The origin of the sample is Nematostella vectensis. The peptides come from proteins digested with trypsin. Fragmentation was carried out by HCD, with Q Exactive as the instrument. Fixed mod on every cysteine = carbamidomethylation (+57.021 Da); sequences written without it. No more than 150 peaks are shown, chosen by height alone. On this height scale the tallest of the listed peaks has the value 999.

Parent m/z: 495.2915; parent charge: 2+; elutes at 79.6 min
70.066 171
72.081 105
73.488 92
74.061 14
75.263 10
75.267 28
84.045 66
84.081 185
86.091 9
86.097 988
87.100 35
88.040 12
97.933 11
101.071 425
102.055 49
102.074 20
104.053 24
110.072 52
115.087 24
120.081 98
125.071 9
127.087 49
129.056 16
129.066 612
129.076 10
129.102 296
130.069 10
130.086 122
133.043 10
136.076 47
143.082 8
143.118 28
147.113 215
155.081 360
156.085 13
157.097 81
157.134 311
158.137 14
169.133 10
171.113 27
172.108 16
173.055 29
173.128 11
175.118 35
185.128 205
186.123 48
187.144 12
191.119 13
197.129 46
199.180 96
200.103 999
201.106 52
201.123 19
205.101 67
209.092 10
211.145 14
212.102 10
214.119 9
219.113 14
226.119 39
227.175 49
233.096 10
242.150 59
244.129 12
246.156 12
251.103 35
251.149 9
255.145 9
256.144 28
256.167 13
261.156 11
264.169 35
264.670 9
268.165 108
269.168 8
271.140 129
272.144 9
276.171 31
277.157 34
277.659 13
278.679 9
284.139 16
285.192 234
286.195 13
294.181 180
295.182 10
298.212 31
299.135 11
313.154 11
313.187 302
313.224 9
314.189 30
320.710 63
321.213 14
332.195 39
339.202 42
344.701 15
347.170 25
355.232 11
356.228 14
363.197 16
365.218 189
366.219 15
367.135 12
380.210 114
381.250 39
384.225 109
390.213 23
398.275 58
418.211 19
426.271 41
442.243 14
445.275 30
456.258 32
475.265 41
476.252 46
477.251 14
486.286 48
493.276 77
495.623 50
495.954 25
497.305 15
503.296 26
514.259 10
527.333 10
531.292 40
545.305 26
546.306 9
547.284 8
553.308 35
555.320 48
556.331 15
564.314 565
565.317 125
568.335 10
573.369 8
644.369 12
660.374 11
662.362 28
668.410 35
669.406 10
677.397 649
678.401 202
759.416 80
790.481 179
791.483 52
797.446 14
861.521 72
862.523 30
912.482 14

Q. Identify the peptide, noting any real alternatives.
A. {"GAALLAQAFK": "99%"}

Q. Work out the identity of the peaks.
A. y1 (147.113), y2 (294.181), y3 (365.218), y4 (493.276), y5 (564.314), y6 (677.397), y6 2+ (339.202), y7 (790.481), y8 (861.521), b2 (129.066), b3 (200.103), b4 (313.187), b5 (426.271), b6 (497.305), y1-H2O (129.102), y1-NH3 (130.086), y2-H2O (276.171), y2-NH3 (277.157), y4-H2O (475.265), y4-NH3 (476.252), y5-NH3 (547.284), y6-NH3 (660.374), a2 (101.071), a3 (172.108), a4 (285.192), a5 (398.275), prec-H2O 2+ (486.286), int. AA-CO (115.087), int. AA (143.082), int. AL-CO (157.134), int. AL (185.128), int. AF-CO (191.119), int. LL-CO (199.180), int. AF (219.113), int. LL (227.175), int. AAL (256.167), int. AQA (271.140), int. ALL (298.212), int. QAF (347.170), int. LAQA (384.225), int. AQAF (418.211), Imm-Q-NH3 (84.045), Imm-K-NH3 (84.081), Imm-L/I (86.097), Imm-F (120.081), Imm-L/I isotope (87.100), a2 isotope (102.074), b2 isotope (130.069), int. AL-CO isotope (158.137), b3 isotope (201.106), int. AQA isotope (272.144), a4 isotope (286.195), y2 isotope (295.182), b4 isotope (314.189), y3 isotope (366.219), y5 isotope (565.317), y6 isotope (678.401), y7 isotope (791.483), y8 isotope (862.523)

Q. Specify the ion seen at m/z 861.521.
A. The m/z 861.521 peak is y8, meaning the last 8 residues (ALLAQAFK), charge 1+.

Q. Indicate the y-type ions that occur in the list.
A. y1, y2, y3, y4, y5, y6, y7 and y8.

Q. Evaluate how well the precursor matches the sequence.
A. m/z (calc) = 495.2926; error = -2.1 ppm.

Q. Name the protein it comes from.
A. Prohibitin (NEMVEDRAFT_v1g177481, A7RG85), residues 220 to 229.